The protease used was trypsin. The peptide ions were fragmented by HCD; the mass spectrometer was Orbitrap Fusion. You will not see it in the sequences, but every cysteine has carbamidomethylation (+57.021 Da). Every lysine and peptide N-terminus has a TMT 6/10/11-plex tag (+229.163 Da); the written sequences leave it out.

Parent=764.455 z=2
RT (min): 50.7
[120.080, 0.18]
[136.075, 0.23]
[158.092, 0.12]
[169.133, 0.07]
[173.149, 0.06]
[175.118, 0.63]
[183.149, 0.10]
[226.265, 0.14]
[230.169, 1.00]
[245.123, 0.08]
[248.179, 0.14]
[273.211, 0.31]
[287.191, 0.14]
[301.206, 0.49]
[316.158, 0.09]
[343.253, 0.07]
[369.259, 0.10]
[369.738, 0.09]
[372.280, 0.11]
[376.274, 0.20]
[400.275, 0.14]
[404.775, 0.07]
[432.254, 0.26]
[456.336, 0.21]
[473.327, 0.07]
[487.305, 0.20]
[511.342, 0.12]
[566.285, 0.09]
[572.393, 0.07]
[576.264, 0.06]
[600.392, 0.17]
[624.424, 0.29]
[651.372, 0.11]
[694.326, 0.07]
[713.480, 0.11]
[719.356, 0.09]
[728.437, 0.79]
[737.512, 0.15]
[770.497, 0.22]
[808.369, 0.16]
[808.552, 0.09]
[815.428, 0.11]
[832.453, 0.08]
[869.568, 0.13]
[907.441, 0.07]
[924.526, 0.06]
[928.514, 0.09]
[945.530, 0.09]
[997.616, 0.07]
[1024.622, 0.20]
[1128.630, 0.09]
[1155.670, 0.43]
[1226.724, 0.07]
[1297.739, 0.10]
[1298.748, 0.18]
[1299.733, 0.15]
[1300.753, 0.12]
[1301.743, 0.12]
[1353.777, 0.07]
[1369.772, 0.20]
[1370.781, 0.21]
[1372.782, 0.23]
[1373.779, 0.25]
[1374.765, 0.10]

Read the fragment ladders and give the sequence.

The precursor has m/z 764.455 and charge 2+, which gives a neutral mass of 1526.895 Da.

y ions, from the C-terminus, starting at water plus a proton (19.018):
y1 175.118: +156.100 = R
y? 815.428: +640.310 = a gap, not read here
y? 928.514: +113.086 = L/I
y? 1128.630: +200.116 = a gap that fits L/I + S, or T + V (order open)
End of the y ladder to MH+: 399.27 = a gap that fits A + V, or G + L/I, after taking off the terminal +229.16 (order open)

The b ladder begins at 1.007 (a proton) and is read from the N-terminus:
b1 287.191: +286.184 = G with the terminal +229.16
b2 400.275: +113.084 = L/I
b3 487.305: +87.030 = S
b4 600.392: +113.087 = L/I
b5 713.480: +113.088 = L/I
b6 770.497: +57.017 = G
b7 869.568: +99.071 = V
b8 997.616: +128.048 = Q
b? 1353.777: +356.161 = a gap, not read here
From the last b ion to the whole peptide (MH+ - H2O): 156.12 = R

That gives GLSLLGVQ{356.161}R; these steps do not settle the rest. Leu and Ile weigh the same, so both are written L.

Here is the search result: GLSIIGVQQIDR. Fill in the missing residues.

The gap of 356.161 is QID, calculated 356.170.
Its calculated mass is 1526.898 Da, and the precursor gives 1526.895.

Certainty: near certain
Fragment matches:
| m/z | ion |
|---|---|
| 158.092 | y1-NH3 |
| 175.118 | y1 |
| 230.169 | tag ion |
| 287.191 | b1 |
| 372.280 | a2 |
| 400.275 | b2 |
| 487.305 | b3 |
| 572.393 | a4 |
| 600.392 | b4 |
| 713.480 | b5 |
| 770.497 | b6 |
| 815.428 | y7 |
| 869.568 | b7 |
| 928.514 | y8 |
| 997.616 | b8 |
| 1128.630 | y10 |
| 1353.777 | b11 |